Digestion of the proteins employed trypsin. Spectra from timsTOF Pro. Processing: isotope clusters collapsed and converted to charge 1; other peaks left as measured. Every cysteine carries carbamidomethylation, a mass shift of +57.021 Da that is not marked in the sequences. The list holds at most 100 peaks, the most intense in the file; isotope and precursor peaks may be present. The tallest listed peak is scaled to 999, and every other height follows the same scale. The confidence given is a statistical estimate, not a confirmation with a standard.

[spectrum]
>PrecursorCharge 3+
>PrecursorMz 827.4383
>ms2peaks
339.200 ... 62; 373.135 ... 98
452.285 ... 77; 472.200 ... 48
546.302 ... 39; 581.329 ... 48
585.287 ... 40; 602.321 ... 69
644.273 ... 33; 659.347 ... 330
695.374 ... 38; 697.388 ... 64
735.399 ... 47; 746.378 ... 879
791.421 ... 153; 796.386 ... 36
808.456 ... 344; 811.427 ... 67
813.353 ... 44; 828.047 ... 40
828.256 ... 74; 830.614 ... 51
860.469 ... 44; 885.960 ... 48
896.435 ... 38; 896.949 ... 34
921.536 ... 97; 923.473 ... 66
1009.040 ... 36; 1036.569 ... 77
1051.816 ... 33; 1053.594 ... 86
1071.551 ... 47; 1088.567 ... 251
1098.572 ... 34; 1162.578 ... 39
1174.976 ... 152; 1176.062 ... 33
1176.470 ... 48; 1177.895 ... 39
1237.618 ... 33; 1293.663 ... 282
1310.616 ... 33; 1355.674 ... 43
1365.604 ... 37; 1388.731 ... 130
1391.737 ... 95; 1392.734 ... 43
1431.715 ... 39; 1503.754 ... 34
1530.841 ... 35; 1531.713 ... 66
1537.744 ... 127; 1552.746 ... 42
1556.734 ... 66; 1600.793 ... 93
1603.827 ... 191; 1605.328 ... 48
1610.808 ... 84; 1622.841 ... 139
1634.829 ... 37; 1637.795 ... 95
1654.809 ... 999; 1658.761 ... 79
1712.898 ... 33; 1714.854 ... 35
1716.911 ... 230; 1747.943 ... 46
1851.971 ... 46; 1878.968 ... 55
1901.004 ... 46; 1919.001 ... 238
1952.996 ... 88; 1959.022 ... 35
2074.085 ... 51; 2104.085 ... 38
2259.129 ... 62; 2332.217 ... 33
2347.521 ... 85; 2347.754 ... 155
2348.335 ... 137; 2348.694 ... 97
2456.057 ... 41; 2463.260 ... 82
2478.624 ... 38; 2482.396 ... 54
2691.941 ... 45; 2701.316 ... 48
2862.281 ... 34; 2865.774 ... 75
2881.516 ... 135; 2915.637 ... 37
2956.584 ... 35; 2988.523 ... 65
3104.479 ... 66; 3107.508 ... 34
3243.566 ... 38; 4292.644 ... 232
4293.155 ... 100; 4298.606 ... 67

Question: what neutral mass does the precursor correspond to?
First m/z − 1.00728, then × 3: 2479.293 Da.

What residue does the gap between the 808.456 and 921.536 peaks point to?
Gap: 113.080 | Match: leucine or isoleucine (L/I) | Residue mass: 113.084

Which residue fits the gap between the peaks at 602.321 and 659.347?
The interval measures 57.026 and matches glycine (G), residue mass 57.021.

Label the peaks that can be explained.
602.321: y5
659.347: y6 +G
746.378: y7 +S
1088.567: y10 +QTL
1071.551: y19++
339.200: b3 +PLQ
452.285: b4 +I
581.329: b5 +E
695.374: b6 +N
808.456: b7 +I
921.536: b8 +I
1036.569: b9 +D
1293.663: b11 +QE
1878.968: b17
585.287: y5-NH3
1654.809: y15-H2O
791.421: b7-NH3
1503.754: b13-NH3
1603.827: b14-H2O
1716.911: b15-H2O
1919.001: b18-NH3
373.135: DQE internal
472.200: DQEV internal

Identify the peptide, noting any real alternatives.
PLQIENIIDQEVQTLSGGELQR, 99%

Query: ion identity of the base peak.
m/z 1654.809 represents y15-H2O, namely the last 15 residues (IDQEVQTLSGGELQR), charge 1+ after loss of water.

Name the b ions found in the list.
b3, b4, b5, b6, b7, b8, b9, b11 and b17.

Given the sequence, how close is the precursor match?
The calculated m/z equals 827.4379; accordingly, the error equals +0.5 ppm.

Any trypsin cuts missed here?
Missed cleavages: none.